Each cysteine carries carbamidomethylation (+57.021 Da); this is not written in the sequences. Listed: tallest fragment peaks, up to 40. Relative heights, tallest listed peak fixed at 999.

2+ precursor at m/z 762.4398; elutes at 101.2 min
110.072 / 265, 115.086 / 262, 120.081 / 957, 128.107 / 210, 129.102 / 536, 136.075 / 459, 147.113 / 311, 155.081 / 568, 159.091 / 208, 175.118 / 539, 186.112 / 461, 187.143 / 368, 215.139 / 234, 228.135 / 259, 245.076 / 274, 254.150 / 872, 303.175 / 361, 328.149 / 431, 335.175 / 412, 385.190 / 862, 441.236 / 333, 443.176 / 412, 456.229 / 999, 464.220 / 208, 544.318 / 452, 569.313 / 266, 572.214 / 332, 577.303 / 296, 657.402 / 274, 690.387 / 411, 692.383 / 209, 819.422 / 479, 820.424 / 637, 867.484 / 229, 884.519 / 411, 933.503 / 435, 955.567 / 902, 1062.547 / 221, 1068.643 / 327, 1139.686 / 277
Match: (+26)-AGVMALANLLQIQR
Estimated confidence: 0.90
Modifications: an acetaldehyde adduct on the N-terminus | Monoisotopic mass: 1522.8654 Da | Share of listed intensity explained: 41% | Neutral mass: 1522.865 Da
Peak annotations:
* 175.118 = y1
* 303.175 = y2
* 544.318 = y4
* 657.402 = y5
* 955.567 = y8
* 1068.643 = y9
* 1139.686 = y10
* 155.081 = b2
* 254.150 = b3
* 385.190 = b4
* 456.229 = b5
* 569.313 = b6
* 228.135 = internal-NL

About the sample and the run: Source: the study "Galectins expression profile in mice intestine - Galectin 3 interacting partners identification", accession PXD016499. Taxon: Mus musculus. Sample details: strain: C57BL/6; material: jejunum enterocytes. Proteins were subjected to digestion with trypsin. For these spectra the fragmentation method was HCD.